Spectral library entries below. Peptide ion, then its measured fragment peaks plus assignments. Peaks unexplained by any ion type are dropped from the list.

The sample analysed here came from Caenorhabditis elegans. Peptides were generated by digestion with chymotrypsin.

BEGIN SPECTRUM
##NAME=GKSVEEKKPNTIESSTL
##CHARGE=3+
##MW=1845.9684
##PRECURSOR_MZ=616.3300
Peak m/z | Relative intensity | assignment
---: | ---: | ---:
169.098 | 158 | b2-NH3
171.077 | 125 | int ST-H2O
186.124 | 999 | b2
189.087 | 125 | int ST
201.124 | 131 | int VE-CO
212.103 | 249 | int PN
215.140 | 399 | y2-H2O
229.119 | 125 | int VE
233.150 | 867 | y2
255.146 | 283 | b3-H2O
273.156 | 332 | b3
295.141 | 148 | int PNT-H2O
313.151 | 292 | int PNT
344.230 | 118 | a4
372.225 | 228 | b4
426.236 | 170 | int PNTI
501.268 | 177 | b5
630.311 | 161 | b6
758.403 | 289 | b7
886.499 | 240 | b8
1198.646 | 184 | b11
1283.734 | 401 | a12
1311.730 | 360 | b12
1440.767 | 380 | b13
1509.788 | 164 | b14-H2O
1527.800 | 243 | b14
1596.823 | 360 | b15-H2O
1614.835 | 221 | b15
1697.871 | 154 | b16-H2O
END SPECTRUM
Probability: 99%

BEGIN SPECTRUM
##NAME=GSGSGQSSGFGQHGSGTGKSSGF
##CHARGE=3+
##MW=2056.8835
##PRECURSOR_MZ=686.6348
Peak m/z | Relative intensity | assignment
---: | ---: | ---:
159.076 | 151 | int GT
166.086 | 270 | y1
184.072 | 628 | b3-H2O
186.087 | 475 | int GQ
186.124 | 311 | int GK
223.108 | 380 | y2
271.104 | 267 | b4-H2O
273.119 | 222 | int SGQ
289.114 | 212 | b4
328.126 | 207 | b5-H2O
456.185 | 152 | b6-H2O
525.268 | 176 | y5
740.354 | 300 | y8
827.392 | 286 | y9
884.412 | 909 | y10
1021.472 | 999 | y11
1188.538 | 531 | y13-H2O
1206.551 | 729 | y13
1410.643 | 624 | y15
1497.673 | 568 | y16
1566.699 | 173 | y17-H2O
1695.747 | 324 | y18-NH3
END SPECTRUM
Probability: 99%